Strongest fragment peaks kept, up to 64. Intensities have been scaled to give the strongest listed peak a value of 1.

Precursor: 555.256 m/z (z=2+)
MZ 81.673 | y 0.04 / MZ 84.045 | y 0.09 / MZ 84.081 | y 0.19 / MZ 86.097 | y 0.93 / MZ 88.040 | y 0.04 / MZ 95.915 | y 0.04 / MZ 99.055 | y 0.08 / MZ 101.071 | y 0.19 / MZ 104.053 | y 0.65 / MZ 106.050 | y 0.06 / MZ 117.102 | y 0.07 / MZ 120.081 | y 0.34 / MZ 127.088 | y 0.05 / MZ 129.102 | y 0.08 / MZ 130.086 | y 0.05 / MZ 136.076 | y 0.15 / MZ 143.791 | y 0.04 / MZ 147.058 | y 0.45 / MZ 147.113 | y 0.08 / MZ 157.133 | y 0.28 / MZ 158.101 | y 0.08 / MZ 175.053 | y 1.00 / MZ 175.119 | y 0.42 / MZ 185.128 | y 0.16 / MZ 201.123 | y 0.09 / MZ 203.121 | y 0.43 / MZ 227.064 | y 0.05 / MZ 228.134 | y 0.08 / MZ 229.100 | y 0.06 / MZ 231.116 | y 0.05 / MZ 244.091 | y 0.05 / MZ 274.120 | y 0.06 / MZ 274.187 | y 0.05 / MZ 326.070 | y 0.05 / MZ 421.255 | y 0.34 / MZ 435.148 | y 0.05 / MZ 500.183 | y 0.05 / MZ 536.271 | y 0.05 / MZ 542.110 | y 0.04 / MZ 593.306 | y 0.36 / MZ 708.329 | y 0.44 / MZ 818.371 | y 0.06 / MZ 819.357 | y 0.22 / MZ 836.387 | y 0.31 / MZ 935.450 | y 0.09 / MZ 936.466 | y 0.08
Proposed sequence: (carb)-MVQDGDFVR
Match confidence: confident
Explained intensity: 62%
Source protein: Peptidyl-prolyl cis-trans isomerase FKBP10 (FKBP10, Q96AY3)
Residues: 170-178
Stretches of unproven order: G5-D6
Assignments:
- imm Q-NH3, 84.05
- imm D, 88.04
- imm Q, 101.07
- imm M, 104.05
- imm F, 120.08
- a1+, 147.06
- b1+, 175.05
- y1+, 175.12
- internal-VQ, 228.13
- internal-QD, 244.09
- b2+, 274.12
- y2+, 274.19
- y3+, 421.26
- internal-DGDF, 435.15
- b4-NH3+, 500.18
- y5+, 593.31
- y6+, 708.33
- y7-H2O+, 818.37
- y7-NH3+, 819.36
- y7+, 836.39
- y8+, 935.45

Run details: Taxonomy: Homo sapiens. Conditions of this sample: material: cultured cells; fraction: HILIC fraction 10. The proteins underwent trypsin digestion. Fragmentation: HCD.